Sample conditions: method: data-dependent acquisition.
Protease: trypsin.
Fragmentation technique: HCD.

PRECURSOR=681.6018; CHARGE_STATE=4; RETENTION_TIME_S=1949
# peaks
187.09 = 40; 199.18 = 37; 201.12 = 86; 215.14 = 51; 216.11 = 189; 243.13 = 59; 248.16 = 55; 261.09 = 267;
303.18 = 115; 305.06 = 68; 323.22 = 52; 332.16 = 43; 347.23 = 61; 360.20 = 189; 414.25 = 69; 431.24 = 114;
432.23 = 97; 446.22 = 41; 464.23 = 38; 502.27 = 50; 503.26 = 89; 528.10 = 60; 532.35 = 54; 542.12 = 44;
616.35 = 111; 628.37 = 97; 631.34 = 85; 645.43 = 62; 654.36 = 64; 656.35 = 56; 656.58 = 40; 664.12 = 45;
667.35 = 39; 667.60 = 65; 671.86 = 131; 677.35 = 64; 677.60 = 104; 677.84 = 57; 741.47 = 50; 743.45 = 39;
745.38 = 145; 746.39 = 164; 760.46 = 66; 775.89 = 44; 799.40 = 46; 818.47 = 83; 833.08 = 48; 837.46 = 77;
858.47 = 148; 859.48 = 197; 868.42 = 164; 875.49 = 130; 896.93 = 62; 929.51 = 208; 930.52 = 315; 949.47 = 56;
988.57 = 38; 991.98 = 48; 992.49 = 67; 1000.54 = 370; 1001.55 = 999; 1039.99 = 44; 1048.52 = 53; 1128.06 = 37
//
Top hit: KVLESAIANAEHNDGADIDDLK(+57.02)VTK
Match probability: 0.40
Other candidates: none of these [0.60]
Matched peaks:
m/z 248.16: y2
m/z 323.22: y5(2+)
m/z 347.23: y3
m/z 532.35: y4
m/z 628.37: b6
m/z 645.43: y5
m/z 677.35: precursor-NH3(4+)
m/z 677.60: precursor-NH3(4+) 13C
m/z 677.84: precursor-NH3(4+) 13C2
m/z 760.46: y6
m/z 799.40: y14(2+)
m/z 868.42: b17(2+)
m/z 875.49: y7
m/z 988.57: y8
m/z 991.98: y18(2+)
m/z 1039.99: b20(2+)
m/z 1048.52: y19(2+)